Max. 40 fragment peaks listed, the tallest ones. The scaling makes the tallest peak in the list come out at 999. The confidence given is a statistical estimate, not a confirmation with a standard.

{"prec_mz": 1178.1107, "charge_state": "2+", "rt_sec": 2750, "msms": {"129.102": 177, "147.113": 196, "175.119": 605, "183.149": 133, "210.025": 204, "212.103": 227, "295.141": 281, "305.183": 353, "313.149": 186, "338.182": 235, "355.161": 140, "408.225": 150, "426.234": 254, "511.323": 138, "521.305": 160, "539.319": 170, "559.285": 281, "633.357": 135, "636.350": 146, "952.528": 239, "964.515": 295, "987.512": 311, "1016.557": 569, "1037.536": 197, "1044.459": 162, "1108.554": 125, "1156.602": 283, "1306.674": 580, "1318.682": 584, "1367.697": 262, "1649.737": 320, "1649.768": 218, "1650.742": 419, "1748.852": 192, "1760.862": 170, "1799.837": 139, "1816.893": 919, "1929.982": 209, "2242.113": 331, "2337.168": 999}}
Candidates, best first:
#1 LPNTLS(-18.01)GGGGNVPAADNTLGTKYR [long shot, 35%]
Identified fragments: 175.119 is y_1, 183.149 is a_2, 295.141 is int PNT-18, 313.149 is int PNT, 338.182 is y_2, 355.161 is int PAAD, 408.225 is b_4-18, 426.234 is b_4, 511.323 is a_5, 521.305 is b_5-18, 539.319 is b_5, 952.528 is y_8, 1306.674 is y_12, 1816.893 is y_19, 1929.982 is y_20, 2242.113 is y_23

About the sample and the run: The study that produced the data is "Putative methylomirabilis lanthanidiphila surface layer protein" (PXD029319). Sample: Candidatus Methylomirabilis lanthanidiphila. Conditions of this sample: material: enriched S-layer patches from bioreactor enrichment culture; medium: nitrite mineral medium with methane; extract: S-layer enrichment (SDS boiling, ultracentrifugation). The digest was prepared with trypsin. Tandem mass spectra were obtained on Q Exactive.